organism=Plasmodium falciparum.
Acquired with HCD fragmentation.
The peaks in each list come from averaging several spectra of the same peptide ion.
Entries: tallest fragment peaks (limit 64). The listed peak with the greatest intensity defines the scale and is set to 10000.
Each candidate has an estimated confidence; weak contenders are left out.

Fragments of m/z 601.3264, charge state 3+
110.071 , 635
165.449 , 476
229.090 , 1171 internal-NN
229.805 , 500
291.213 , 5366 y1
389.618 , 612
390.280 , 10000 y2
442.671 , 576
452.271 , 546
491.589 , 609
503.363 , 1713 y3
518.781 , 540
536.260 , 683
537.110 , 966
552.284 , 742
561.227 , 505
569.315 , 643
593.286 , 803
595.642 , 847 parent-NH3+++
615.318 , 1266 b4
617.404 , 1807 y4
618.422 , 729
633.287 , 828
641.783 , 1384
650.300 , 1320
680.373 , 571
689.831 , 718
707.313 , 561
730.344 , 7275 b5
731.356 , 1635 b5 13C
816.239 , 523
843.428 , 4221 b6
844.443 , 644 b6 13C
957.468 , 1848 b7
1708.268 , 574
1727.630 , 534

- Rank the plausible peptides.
  1. (itraq4)-IQNDDINNNNIVK(itraq4) [near certain]

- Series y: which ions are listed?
  y1, y2, y3 and y4.

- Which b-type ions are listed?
  b4, b5, b6 and b7.